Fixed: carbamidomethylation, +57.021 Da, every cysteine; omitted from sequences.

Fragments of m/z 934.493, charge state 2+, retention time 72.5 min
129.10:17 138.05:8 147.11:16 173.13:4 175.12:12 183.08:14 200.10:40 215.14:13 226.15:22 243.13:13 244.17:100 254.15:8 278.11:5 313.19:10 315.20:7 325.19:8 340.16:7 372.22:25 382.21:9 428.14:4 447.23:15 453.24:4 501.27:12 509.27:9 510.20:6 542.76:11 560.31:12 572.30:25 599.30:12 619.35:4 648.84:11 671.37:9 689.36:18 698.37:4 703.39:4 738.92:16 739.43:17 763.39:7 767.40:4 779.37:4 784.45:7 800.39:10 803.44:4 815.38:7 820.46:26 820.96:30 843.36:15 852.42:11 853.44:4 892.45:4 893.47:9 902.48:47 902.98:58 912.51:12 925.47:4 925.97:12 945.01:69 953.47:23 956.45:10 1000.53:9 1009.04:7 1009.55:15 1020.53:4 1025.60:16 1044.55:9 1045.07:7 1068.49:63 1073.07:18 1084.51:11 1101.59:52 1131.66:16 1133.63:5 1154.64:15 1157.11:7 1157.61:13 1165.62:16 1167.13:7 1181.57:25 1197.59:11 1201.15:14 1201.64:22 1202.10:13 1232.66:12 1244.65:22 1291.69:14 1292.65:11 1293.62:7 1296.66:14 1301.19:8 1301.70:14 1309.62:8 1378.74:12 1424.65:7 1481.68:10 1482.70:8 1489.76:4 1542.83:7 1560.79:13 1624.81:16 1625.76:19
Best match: LGTAM(ox)SHEIQLVAEGAPK, probable
Elemental formula: C80H134N22O27S
Calculated mass: 1866.9509 Da
Explained intensity: 41%
Measured neutral mass: 1866.971 Da
Fragment ions: 129.10 = y1-H2O | 147.11 = y1 | 226.15 = y2-H2O | 244.17 = y2 | 254.15 = b3-H2O | 315.20 = y3 | 325.19 = b4-H2O | 372.22 = y4 | 501.27 = y5 | 542.76 = b10²⁺ | 572.30 = y6 | 599.30 = b11²⁺ | 648.84 = b12²⁺ | 671.37 = y7 | 763.39 = y14²⁺ | 779.37 = b8-CH4SO | 784.45 = y8 | 843.36 = b8 | 852.42 = b17-H2O²⁺ | 892.45 = b9-CH4SO | 902.48 = prec-CH4SO²⁺ | 902.98 = prec-CH4SO²⁺ iso1 | 912.51 = y9 | 925.47 = prec-H2O²⁺ | 925.97 = prec-NH3²⁺ | 956.45 = b9 | 1025.60 = y10 | 1084.51 = b10 | 1154.64 = y11 | 1197.59 = b11 | 1232.66 = b12-CH4SO | 1291.69 = y12 | 1296.66 = b12 | 1378.74 = y13 | 1489.76 = b15-CH4SO | 1560.79 = b16-CH4SO | 1624.81 = b16

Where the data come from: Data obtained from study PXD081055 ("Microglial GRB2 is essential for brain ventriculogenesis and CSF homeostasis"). Sample from Mus musculus. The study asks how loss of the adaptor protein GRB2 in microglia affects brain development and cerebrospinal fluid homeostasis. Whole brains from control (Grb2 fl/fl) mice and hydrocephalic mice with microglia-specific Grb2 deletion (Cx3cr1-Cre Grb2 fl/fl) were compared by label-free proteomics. Conditions of this sample: material: whole brain; genotype: wild type (Grb2 fl/fl control). Proteolysis: trypsin. Measured on Q Exactive Plus (HCD).